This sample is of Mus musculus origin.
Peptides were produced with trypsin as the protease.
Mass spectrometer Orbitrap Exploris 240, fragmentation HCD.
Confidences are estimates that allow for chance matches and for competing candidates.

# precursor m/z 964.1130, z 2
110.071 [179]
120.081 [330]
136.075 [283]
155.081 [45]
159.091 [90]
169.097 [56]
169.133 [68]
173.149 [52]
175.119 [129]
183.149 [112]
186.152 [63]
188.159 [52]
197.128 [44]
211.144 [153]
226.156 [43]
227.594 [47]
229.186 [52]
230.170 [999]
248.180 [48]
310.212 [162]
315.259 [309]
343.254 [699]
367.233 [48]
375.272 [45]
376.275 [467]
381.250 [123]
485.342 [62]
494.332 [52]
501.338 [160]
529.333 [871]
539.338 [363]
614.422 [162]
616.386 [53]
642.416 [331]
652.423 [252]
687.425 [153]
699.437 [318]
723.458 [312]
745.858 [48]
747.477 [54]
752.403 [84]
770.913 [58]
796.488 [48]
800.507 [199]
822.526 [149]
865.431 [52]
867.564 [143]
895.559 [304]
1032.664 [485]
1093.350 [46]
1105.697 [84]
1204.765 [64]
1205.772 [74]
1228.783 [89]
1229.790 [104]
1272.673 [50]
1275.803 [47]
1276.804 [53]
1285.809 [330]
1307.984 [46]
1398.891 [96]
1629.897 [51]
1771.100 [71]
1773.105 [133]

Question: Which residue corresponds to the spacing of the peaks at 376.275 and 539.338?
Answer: For a gap of 163.063, the match is tyrosine (Y), with residue mass 163.063.

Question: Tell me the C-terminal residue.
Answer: Lysine, i.e. K.

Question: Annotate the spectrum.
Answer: 376.275 = y_1+, 539.338 = y_2+, 652.423 = y_3+, 723.458 = y_4+, 822.526 = y_5+, 1032.664 = y_7+, 1228.783 = y_9+, 1285.809 = y_10+, 1398.891 = y_11+, 343.254 = b_1+, 529.333 = b_2+, 642.416 = b_3+, 699.437 = b_4+, 796.488 = b_5+, 895.559 = b_6+, 1105.697 = b_8+, 1204.765 = b_9+, 1275.803 = b_10+, 315.259 = a_1+, 501.338 = a_2+, 614.422 = a_3+, 867.564 = a_6+, 155.081 = internal GP, 169.133 = internal PV-CO, 183.149 = internal PL-CO, 197.128 = internal PV, 211.144 = internal PL, 310.212 = internal VPL, 367.233 = internal IGPV, 381.250 = internal PLVA, 494.332 = internal PLVAL, 136.075 = imm(Y), 159.091 = imm(W), 230.170 = tag ion, 1205.772 = b_9+ 13C, 1229.790 = y_9+ 13C, 1276.804 = b_10+ 13C

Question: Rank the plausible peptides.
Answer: (tmt)-LWIGPVPLVALYK(tmt)
Certainty: 0.99
Alternatives: none found

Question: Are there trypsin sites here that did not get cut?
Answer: Count: 0.

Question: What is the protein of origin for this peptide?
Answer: Cytochrome P450 4V2 (Cyp4v2, Q9DBW0), residues 92 to 104 (other genes whose proteins hold it: 1).

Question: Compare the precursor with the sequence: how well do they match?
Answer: m/z calculated: 964.1129. Resulting error: +0.1 ppm.

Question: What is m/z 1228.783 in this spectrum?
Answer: The signal at m/z 1228.783 corresponds to y_9+, namely the last 9 residues (PVPLVALYK), charge 1+.